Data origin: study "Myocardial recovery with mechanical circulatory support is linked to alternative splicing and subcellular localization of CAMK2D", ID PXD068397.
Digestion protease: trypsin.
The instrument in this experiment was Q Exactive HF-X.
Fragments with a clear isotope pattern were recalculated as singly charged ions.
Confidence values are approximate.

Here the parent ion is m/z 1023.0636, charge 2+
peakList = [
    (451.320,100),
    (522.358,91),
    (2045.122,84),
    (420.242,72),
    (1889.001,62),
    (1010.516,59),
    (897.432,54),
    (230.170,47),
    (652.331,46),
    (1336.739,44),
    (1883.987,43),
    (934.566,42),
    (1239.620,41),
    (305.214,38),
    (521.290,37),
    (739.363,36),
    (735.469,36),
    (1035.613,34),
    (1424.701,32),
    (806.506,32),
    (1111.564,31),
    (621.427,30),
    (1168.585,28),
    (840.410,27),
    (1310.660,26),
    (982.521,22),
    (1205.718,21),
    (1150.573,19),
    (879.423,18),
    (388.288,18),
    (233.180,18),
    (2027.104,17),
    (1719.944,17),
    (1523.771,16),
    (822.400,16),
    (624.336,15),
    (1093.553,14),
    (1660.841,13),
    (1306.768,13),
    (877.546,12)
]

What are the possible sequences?
(+304.21)-DTMSTGLTGAANVAK(+304.21) (99%)

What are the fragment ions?
m/z 451.320: y1
m/z 522.358: y2
m/z 621.427: y3
m/z 735.469: y4
m/z 806.506: y5
m/z 877.546: y6
m/z 934.566: y7
m/z 1035.613: y8
m/z 1205.718: y10
m/z 1306.768: y11
m/z 420.242: b1
m/z 521.290: b2
m/z 652.331: b3
m/z 739.363: b4
m/z 840.410: b5
m/z 897.432: b6
m/z 1010.516: b7
m/z 1111.564: b8
m/z 1168.585: b9
m/z 1239.620: b10
m/z 1310.660: b11
m/z 1424.701: b12
m/z 1523.771: b13
m/z 822.400: b5-H2O
m/z 879.423: b6-H2O
m/z 1093.553: b8-H2O
m/z 1150.573: b9-H2O
m/z 624.336: a3
m/z 982.521: a7
m/z 2045.122: precursor
m/z 305.214: cleaved tag